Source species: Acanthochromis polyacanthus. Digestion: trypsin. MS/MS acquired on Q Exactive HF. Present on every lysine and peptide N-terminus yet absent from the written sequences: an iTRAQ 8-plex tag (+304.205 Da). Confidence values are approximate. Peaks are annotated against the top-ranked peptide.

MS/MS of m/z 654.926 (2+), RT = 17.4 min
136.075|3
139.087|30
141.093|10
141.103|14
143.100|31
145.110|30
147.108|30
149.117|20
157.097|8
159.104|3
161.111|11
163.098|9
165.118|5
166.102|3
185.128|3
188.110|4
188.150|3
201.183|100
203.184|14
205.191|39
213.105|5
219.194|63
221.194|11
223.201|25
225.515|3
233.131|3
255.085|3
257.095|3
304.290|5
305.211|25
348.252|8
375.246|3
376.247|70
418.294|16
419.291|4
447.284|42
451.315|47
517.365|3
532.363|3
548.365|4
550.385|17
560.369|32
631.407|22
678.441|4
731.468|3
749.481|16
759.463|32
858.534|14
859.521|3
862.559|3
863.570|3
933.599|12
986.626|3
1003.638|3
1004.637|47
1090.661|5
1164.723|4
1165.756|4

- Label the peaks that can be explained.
  * 376.247 = b1
* 451.315 = y1
* 447.284 = b2
* 560.369 = b3
* 759.463 = b5
* 305.211 = intact tag
* 631.407 = b4
* 550.385 = y2
* 749.481 = y4
* 858.534 = b6
* 933.599 = y6
* 348.252 = a1
* 419.291 = a2
* 678.441 = y3
* 863.570 = y5 M+1
* 731.468 = y4-H2O
* 862.559 = y5
* 375.246 = y4^2

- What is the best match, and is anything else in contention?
  AALAQVK
Assignment confidence: near certain, 99%

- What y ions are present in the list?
  y1, y2, y3, y4, y5 and y6.

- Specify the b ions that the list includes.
  b1, b2, b3, b4, b5 and b6.

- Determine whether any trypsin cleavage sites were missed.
  No, none.

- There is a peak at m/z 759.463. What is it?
  The signal at m/z 759.463 corresponds to b5, namely the first 5 residues (AALAQ), charge 1+.